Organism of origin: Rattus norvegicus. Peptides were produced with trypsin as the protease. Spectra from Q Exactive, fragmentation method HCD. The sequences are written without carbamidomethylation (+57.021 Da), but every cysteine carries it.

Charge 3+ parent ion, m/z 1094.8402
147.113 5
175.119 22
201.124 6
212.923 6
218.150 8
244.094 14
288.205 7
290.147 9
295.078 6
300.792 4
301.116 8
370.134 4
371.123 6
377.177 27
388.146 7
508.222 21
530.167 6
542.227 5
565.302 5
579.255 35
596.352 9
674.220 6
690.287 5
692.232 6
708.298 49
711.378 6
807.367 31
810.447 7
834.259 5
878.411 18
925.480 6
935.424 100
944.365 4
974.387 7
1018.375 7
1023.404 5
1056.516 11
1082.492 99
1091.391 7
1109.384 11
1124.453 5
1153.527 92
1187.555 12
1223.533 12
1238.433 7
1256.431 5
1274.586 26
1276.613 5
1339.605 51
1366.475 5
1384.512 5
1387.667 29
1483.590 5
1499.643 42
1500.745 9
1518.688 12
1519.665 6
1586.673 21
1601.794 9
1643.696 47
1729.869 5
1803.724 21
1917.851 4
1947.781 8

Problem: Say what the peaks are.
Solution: 147.113 (y1), 218.150 (y2), 596.352 (y5), 711.378 (y6), 810.447 (y7), 925.480 (y8), 1056.516 (y9), 1187.555 (y10), 1274.586 (y11), 1387.667 (y12), 1500.745 (y13), 1601.794 (y14), 1729.869 (y16), 295.078 (b2), 1023.404 (b9), 1124.453 (b10), 1223.533 (b11), 201.124 (y2-NH3)

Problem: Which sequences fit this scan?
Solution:
- M(ox)M(ox)VDKDGDVTVTNDGATILSMMDVDHQIAK (99%)